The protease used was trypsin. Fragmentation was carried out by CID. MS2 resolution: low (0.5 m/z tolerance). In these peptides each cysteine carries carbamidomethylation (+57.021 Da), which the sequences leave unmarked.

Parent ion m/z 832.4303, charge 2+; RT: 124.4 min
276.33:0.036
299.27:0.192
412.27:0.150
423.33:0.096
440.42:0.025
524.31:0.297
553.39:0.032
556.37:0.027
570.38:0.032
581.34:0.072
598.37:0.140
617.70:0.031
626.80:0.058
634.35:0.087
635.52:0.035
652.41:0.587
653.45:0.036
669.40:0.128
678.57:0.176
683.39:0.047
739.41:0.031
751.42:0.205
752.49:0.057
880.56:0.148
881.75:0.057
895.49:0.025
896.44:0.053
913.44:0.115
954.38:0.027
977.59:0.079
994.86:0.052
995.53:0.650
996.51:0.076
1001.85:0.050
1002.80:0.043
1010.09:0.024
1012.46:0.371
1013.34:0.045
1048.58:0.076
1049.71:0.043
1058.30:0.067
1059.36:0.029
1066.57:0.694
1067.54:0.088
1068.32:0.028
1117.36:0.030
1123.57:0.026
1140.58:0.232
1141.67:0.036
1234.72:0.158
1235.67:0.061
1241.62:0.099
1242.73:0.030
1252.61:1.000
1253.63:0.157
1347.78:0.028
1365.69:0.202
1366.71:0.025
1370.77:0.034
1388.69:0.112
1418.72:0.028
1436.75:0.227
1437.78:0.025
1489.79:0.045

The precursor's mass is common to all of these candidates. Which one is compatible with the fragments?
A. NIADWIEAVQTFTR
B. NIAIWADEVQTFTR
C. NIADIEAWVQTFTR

B; NIAIWADEVQTFTR. For the b and y ions, the match counts are 15 for A, 24 for B and 15 for C.

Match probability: 99%
Fragment matches: {"276.33": "y_2+", "299.27": "b_3+", "412.27": "b_4+", "423.33": "y_3+", "524.31": "y_4+", "570.38": "a_5+", "581.34": "b_5-NH3+", "598.37": "b_5+", "626.80": "y_10++", "634.35": "y_5-H2O+", "635.52": "y_5-H2O+ 13C", "652.41": "y_5+", "653.45": "y_5+ 13C", "669.40": "b_6+", "683.39": "y_11++", "751.42": "y_6+", "752.49": "y_6+ 13C", "880.56": "y_7+", "881.75": "y_7+ 13C", "895.49": "b_8-H2O+", "896.44": "b_8-NH3+", "913.44": "b_8+", "977.59": "y_8-H2O+", "995.53": "y_8+", "996.51": "y_8+ 13C", "1012.46": "b_9+", "1013.34": "b_9+ 13C", "1048.58": "y_9-H2O+", "1049.71": "y_9-H2O+ 13C", "1066.57": "y_9+", "1067.54": "y_9+ 13C", "1123.57": "b_10-NH3+", "1140.58": "b_10+", "1141.67": "b_10+ 13C", "1241.62": "b_11+", "1242.73": "b_11+ 13C", "1252.61": "y_10+", "1253.63": "y_10+ 13C", "1347.78": "y_11-H2O+", "1365.69": "y_11+", "1366.71": "y_11+ 13C", "1370.77": "b_12-H2O+", "1388.69": "b_12+", "1418.72": "y_12-H2O+", "1436.75": "y_12+", "1437.78": "y_12+ 13C", "1489.79": "b_13+"}